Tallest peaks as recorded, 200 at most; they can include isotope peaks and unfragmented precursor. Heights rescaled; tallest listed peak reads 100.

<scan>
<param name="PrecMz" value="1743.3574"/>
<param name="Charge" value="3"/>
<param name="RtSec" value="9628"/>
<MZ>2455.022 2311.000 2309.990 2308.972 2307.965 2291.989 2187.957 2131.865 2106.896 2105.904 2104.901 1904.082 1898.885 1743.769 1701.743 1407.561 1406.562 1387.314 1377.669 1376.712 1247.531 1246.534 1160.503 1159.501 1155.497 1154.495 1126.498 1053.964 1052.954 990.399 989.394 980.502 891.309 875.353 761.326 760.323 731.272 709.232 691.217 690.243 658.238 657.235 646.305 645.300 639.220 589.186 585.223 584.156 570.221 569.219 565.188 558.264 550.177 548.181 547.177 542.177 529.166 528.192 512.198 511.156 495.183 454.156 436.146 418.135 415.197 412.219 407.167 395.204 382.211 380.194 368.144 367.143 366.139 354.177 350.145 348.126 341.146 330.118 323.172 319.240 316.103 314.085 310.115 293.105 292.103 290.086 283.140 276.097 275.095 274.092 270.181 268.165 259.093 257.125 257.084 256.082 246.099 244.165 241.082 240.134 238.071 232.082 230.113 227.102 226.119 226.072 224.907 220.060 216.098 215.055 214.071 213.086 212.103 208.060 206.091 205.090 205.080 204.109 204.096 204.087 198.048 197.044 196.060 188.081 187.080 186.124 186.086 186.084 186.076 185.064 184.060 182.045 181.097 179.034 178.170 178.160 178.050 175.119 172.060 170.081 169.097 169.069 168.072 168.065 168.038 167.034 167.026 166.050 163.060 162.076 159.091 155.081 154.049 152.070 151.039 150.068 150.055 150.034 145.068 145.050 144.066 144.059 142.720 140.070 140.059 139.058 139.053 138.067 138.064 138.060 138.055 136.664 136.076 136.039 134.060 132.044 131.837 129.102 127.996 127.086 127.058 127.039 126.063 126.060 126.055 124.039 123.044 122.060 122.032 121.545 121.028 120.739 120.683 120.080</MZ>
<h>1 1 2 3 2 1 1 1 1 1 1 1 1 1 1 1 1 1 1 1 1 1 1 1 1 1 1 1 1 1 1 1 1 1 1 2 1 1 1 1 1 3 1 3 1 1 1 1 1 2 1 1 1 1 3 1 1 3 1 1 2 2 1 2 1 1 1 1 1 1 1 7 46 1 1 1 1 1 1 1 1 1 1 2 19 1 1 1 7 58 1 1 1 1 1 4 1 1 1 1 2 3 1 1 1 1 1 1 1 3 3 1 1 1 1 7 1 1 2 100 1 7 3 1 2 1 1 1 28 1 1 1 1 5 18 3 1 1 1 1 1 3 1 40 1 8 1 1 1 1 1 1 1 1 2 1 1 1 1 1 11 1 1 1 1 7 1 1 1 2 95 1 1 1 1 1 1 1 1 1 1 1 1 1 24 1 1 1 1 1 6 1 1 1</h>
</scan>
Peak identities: -
What it could be: no peptide assigned
Measured neutral mass: 5227.050 Da

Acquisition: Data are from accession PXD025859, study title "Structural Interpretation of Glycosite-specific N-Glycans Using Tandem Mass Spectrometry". Experimental condition: organism: Mus musculus; material: brain; treatment: untreated; extract: C18 desalting, MAX then HILIC glycopeptide enrichment. Protease for the digest: trypsin. Recorded with HCD fragmentation (instrument: Orbitrap Fusion Lumos).